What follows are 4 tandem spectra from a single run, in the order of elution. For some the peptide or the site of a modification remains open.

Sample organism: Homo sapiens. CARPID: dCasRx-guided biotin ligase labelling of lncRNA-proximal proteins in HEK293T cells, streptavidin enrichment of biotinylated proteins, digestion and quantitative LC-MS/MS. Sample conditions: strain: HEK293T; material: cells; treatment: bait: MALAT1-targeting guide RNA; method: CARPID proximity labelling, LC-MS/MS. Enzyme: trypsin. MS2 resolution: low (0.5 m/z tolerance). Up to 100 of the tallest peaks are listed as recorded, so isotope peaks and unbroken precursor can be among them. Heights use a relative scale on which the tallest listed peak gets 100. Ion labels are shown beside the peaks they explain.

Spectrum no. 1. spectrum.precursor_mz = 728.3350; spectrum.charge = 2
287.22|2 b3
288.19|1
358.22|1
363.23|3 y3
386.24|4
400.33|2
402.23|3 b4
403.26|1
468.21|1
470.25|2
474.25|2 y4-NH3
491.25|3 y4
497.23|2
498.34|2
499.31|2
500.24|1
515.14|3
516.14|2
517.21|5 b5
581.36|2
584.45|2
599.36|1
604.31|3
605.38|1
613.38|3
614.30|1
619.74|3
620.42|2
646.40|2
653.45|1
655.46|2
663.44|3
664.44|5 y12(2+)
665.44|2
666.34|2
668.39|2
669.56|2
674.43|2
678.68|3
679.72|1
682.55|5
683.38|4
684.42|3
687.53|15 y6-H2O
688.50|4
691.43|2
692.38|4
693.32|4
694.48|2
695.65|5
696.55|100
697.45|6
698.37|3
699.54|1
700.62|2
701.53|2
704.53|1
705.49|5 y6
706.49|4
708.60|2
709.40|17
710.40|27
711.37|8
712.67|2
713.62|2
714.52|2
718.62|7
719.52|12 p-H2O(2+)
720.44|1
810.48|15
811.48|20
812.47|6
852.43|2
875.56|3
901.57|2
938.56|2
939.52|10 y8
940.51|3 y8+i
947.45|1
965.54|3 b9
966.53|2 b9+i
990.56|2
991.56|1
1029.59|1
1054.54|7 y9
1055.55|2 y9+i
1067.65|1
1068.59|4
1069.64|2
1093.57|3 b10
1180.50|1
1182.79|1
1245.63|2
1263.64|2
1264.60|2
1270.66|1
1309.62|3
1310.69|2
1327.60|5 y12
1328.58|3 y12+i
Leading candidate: KGTDDSM[Oxidation]TLQSQ[Deamidated]K
Certainty: secure, 98%
Next best: none
PTMs: oxidation on M7 and deamidation on Q12

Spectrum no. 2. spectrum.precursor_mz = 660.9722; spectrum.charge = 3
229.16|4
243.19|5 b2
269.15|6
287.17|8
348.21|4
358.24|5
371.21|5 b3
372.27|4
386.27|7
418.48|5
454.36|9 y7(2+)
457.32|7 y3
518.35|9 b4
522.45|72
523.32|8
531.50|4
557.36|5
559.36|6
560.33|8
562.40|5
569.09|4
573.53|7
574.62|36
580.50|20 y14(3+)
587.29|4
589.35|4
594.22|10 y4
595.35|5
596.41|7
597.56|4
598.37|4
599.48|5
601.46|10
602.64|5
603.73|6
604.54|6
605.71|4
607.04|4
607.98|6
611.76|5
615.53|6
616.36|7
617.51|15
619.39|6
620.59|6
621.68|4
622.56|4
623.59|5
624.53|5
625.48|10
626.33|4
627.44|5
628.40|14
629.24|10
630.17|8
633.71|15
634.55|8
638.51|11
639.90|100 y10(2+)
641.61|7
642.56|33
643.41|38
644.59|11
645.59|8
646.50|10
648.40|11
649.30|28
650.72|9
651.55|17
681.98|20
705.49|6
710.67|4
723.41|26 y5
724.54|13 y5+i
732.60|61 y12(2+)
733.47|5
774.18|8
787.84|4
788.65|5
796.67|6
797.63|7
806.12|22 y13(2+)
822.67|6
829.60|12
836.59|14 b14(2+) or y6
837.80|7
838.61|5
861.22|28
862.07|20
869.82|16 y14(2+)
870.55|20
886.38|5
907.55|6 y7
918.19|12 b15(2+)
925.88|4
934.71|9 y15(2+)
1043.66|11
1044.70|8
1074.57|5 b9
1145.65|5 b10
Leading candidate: LEQM[Oxidation]PSKEDAIEHFM[Dioxidation]K
Certainty: probable, 85%
Next best: none
PTMs: oxidation on M4 and dioxidation on M15

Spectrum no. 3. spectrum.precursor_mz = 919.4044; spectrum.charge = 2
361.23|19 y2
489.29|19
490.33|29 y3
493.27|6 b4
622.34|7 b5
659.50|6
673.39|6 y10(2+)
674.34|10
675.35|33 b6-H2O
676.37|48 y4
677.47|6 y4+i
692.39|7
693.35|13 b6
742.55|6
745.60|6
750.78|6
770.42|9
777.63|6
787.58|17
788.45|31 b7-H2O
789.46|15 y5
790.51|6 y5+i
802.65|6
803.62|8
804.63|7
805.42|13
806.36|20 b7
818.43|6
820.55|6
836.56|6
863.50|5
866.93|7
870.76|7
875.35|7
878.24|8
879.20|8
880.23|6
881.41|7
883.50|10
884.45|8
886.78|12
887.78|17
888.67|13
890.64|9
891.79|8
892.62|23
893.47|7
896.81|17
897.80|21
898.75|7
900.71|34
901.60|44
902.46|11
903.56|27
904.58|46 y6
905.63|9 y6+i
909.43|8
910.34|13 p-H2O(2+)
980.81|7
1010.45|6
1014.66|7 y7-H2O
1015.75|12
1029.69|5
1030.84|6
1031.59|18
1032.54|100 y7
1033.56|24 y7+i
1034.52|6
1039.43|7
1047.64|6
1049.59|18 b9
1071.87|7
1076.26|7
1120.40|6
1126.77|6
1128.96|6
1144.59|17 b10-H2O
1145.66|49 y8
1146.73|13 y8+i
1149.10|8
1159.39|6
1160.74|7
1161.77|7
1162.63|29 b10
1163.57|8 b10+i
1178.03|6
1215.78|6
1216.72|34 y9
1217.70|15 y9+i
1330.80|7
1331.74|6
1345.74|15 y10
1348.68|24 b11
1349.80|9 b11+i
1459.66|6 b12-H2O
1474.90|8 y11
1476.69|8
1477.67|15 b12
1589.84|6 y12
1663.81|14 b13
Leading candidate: M[Oxidation]TDQ[Deamidated]EAIQDLWQ[Deamidated]WR
Certainty: secure, 98%
Next best: none
PTMs: oxidation on M1, deamidation on Q4 and deamidation on Q12

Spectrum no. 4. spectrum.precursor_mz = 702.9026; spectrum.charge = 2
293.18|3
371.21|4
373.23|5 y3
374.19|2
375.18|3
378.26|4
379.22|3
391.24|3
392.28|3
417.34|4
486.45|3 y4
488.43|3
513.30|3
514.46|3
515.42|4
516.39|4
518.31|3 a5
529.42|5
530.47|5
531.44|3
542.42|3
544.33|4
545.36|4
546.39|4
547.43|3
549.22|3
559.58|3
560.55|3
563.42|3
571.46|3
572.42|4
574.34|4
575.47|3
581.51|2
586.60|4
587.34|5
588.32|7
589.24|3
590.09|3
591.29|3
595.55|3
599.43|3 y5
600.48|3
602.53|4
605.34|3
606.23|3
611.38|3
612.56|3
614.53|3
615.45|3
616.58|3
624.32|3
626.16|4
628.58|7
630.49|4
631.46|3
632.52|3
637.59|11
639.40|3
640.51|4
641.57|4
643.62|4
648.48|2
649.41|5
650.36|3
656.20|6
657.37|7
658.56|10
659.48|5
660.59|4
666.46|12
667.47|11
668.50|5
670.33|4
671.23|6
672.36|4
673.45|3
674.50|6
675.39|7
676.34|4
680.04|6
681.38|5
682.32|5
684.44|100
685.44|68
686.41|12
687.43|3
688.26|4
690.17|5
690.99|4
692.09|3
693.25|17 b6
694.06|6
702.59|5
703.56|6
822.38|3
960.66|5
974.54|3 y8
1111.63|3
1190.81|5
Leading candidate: DVN[Deamidated]TDFLLILLK
Certainty: uncertain, 45%
Next best: none